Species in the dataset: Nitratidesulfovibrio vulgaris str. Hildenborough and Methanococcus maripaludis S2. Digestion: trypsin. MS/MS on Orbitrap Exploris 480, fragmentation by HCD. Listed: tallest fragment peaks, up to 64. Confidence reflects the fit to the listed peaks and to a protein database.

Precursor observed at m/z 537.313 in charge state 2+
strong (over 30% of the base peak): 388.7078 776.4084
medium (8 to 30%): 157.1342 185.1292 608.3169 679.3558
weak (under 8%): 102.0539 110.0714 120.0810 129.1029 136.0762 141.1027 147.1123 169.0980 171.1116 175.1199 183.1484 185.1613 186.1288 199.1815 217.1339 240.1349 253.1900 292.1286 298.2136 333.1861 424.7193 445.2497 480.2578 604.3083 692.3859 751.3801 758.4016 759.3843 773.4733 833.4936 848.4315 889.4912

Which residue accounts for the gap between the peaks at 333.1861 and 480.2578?
The residue matching the gap of 147.0717 is phenylalanine (F), residue mass 147.0684.

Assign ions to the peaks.
175.12 = y1 +R; 333.19 = y3 +GT; 480.26 = y4 +F; 608.32 = y6 +AG; 679.36 = y7 +A; 776.41 = y8 +P; 388.71 = y8^2; 889.49 = y9 +I; 445.25 = y9^2; 185.13 = b2 +AI; 298.21 = b3 +I; 758.40 = y8-H2O; 759.38 = y8-NH3; 157.13 = a2; 141.10 = int(PA-CO); 169.10 = int(PA); 240.13 = int(PAA); 120.08 = imm F

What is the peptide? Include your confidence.
AIIPAAGFGTR
Probability correct: 0.99
Other candidates: none close

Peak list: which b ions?
b2 and b3.